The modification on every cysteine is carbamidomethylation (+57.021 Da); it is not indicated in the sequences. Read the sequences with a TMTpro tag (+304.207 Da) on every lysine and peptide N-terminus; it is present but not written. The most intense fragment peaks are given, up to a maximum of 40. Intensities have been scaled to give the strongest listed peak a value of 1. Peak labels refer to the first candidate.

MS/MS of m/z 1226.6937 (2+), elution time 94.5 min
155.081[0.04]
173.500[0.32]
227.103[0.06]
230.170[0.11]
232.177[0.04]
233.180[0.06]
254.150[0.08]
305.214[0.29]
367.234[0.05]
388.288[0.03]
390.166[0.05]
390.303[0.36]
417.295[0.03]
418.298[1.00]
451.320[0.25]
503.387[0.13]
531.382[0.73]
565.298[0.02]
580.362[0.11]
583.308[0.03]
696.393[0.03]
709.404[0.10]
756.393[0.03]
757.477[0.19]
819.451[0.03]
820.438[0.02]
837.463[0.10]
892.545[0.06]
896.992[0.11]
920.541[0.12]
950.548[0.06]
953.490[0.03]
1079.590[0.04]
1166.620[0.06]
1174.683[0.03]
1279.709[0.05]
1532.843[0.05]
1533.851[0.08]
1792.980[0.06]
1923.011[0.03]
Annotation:
PG internal	155.081
PE internal	227.103
PGV internal	254.150
cleaved tag	305.214
PGVL internal	367.234
PEY internal	390.166
a1	390.303
b1	418.298
y1	451.320
a2	503.387
b2	531.382
y2	580.362
PGVLSE internal	583.308
y3	709.404
b4	757.477
y4-H2O	819.451
y4-NH3	820.438
y4	837.463
a5	892.545
b5	920.541
y5	950.548
y6	1079.590
y7	1166.620
y8	1279.709
y11	1532.843
y11 13C	1533.851
Sequence: LLPEYPGVLSEIQEEK
Posterior probability: 0.99
Lower-ranked matches: none
Molecular formula: C100[13C]14H184N20[15N]4O34
Share of listed intensity explained: 81%
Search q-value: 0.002
Observed mass: 2451.373 Da

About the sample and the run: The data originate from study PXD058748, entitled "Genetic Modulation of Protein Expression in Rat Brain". The sample under study is from Rattus norvegicus. Conditions of this sample: material: whole brain. Proteins were subjected to digestion with trypsin. MS/MS on Orbitrap Fusion, fragmentation by HCD.